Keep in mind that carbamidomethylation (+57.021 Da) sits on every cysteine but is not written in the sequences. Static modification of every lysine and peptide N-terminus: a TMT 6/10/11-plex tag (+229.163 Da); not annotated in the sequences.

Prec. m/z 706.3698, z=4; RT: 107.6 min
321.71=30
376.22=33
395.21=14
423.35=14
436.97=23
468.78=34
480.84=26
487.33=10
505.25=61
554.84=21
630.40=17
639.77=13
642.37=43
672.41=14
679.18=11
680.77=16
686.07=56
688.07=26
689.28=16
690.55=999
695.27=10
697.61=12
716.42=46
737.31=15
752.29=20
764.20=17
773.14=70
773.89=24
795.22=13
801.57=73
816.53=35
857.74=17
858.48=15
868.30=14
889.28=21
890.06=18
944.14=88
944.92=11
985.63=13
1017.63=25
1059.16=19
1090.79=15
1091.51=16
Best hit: ALCDRDVTVTAIGIGDM(ox)FHEK
Chance of being right: 99%
Modified residues: oxidation on M17; Formula: C116[13C]8H202N30[15N]2O38S2; Precursor error: -0.3 ppm; Intensity explained: 24%; Bonds covered: 8 of 20; Species: Homo sapiens; Measured neutral mass: 2821.450 Da; Stretches of unproven order: A1-D6, V7-A11, I12-G13, I14-D16
Peak assignments:
mz,ion
944.14,b16 2+
801.57,b13 2+
505.25,y2
716.42,b11 2+
642.37,y3
816.53,b20 3+
468.78,y5 2+
376.22,y1
321.71,y3 2+
480.84,b6 2+
1017.63,b17 2+

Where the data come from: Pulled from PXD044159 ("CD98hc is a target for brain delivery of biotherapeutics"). The sample was sourced from Homo sapiens. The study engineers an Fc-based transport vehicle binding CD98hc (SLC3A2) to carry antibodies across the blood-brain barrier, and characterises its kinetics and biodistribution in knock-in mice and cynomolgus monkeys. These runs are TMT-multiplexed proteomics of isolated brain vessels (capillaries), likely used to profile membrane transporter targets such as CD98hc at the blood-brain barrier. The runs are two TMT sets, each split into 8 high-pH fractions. The digestion used trypsin. Tandem mass spectra were obtained on Orbitrap Fusion by means of CID fragmentation. Fragment masses are of low resolution, good to about 0.5 m/z.